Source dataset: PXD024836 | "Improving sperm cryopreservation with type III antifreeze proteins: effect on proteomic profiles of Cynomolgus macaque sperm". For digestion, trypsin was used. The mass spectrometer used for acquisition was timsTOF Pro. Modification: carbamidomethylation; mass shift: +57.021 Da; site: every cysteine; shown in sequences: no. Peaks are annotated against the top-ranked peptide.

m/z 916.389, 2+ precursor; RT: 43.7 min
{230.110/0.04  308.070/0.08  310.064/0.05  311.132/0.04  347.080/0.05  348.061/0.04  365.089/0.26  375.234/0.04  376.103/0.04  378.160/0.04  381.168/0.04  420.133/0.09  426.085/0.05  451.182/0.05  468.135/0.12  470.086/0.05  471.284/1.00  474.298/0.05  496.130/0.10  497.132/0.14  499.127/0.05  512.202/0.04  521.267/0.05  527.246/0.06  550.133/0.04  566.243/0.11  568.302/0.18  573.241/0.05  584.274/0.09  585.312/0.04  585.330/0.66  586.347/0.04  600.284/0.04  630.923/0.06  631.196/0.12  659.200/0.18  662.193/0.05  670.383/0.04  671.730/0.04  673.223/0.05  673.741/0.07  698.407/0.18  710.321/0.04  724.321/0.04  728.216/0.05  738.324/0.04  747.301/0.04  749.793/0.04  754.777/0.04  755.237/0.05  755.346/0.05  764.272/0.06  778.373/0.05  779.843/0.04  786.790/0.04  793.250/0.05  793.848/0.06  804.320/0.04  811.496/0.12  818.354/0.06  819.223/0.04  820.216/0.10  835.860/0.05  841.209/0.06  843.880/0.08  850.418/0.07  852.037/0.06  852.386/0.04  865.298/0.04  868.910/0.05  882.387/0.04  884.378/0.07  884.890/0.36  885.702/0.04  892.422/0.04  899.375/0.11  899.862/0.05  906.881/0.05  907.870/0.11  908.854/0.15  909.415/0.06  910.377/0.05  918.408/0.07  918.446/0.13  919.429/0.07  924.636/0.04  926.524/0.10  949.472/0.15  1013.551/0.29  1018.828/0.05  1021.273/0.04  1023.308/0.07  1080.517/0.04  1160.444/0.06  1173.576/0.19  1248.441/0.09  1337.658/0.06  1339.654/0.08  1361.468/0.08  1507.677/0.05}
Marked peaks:
471.284	y4+
585.330	y5+ +N
698.407	y6+ +L
811.496	y7+ +L
926.524	y8+ +D
1013.551	y9+ +S
1173.576	y10+ +C
308.070	b2+ +M(ox)C
365.089	b3+ +G
496.130	b4+ +M
659.200	b5+ +Y
819.223	b6+ +C
1021.273	b8+ +SD
1361.468	b11+ +LLN
568.302	y5-NH3+
1507.677	y13-NH3+
347.080	b3-H2O+
468.135	a4+
631.196	a5+
907.870	prec-NH3++
Sequence: M(ox)CGMYCSDLLNPNLK (near certain)
PTMs: oxidation on M1; Formula: C75H122N20O25S4; Calculated monoisotopic mass: 1830.7773 Da; Intensity explained: 44%; Observed mass: 1830.763 Da; Residues the ladder does not order: M1-C2, P12-K15